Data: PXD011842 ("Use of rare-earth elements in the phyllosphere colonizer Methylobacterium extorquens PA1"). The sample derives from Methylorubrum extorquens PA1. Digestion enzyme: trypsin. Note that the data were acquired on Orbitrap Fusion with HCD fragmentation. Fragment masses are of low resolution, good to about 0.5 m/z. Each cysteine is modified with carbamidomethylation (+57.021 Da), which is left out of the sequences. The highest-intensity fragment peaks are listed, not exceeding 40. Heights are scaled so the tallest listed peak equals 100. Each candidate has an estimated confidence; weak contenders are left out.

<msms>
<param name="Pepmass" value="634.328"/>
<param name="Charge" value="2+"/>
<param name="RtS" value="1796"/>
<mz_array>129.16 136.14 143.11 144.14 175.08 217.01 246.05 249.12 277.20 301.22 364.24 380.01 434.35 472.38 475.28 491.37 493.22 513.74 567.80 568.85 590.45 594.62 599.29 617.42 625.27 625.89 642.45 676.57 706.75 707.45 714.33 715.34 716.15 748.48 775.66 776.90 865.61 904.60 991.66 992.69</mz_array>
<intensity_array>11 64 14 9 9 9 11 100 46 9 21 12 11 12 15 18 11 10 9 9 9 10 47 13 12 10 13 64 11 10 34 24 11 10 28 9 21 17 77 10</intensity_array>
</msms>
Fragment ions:
246.05 → y2 +VK
434.35 → y4 +TS
491.37 → y5 +G
676.57 → y7 +GQ
775.66 → y8 +V
904.60 → y9 +E
991.66 → y10 +S
277.20 → b2 +IY
364.24 → b3 +S
493.22 → b4 +E
129.16 → y1-H2O
475.28 → b4-H2O
249.12 → a2
625.27 → p-H2O^2
136.14 → imm(Y)
992.69 → y10 iso1
Sequence: IYSEVGQGTSVK
Certainty: confident, 99%
Modifications: none | Molecular formula: C55H90N14O20 | Protein: histidine kinase (TK0001_5479, A0A2N9AXI7) | Location: 906-917 | Protein's organism: Methylorubrum extorquens | Stretches of unproven order: I1-Y2, G6-Q7, T9-S10, V11-K12